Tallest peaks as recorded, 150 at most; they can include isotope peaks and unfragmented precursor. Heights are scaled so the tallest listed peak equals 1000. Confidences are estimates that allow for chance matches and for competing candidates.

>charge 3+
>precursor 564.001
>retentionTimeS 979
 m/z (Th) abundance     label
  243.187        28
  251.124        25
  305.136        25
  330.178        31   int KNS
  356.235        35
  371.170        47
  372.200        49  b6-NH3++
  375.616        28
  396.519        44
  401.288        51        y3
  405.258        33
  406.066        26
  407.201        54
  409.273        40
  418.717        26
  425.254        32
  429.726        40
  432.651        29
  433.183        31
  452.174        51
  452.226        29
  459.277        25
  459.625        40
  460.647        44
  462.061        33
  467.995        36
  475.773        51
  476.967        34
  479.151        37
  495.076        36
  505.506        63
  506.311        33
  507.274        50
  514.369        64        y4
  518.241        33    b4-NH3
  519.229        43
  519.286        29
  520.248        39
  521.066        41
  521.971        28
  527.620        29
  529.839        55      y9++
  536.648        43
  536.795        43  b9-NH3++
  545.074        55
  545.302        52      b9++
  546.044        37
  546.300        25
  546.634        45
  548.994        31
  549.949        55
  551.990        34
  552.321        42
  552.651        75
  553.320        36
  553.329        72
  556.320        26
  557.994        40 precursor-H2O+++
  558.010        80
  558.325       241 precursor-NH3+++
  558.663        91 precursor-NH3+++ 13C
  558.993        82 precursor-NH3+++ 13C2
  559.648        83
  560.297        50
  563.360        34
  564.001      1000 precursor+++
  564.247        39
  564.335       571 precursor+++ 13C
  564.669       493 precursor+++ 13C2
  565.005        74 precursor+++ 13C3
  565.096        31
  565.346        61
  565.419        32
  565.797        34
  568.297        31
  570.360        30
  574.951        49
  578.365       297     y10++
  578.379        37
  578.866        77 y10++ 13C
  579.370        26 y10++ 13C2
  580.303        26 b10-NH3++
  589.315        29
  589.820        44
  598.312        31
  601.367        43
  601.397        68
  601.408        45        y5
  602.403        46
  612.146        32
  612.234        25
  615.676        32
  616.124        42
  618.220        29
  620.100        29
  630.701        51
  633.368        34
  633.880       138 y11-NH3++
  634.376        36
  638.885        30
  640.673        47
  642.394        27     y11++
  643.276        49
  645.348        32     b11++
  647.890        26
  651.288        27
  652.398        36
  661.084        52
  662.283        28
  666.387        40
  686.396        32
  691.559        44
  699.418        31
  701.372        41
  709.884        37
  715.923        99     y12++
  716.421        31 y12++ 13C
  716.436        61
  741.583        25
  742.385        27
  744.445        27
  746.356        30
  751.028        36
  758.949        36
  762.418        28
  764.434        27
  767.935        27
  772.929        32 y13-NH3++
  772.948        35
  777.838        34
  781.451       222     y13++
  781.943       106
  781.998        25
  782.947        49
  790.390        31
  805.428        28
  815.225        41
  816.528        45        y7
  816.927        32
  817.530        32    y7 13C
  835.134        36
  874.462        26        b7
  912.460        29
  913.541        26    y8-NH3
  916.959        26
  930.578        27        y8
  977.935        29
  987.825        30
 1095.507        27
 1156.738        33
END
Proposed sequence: KMFQPKNSKSLLLR [0.99]
Modified residues: none
Chemical formula: C76H132N22O19S
Calculated mass: 1688.9760 Da
Explained intensity: 48%
Protein match: Methylmalonyl-CoA mutase, mitochondrial (Mmut, P16332)
Residues: 333-346
Measured neutral mass: 1688.981 Da
Order not fixed by the main ion series: S8-K9, L12-R14

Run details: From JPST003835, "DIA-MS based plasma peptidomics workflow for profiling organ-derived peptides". Sample from Mus musculus. Experimental condition: material: liver; extract: endogenous peptide extract. No enzymatic digestion preceded the measurement of these peptides. The data come from timsTOF HT.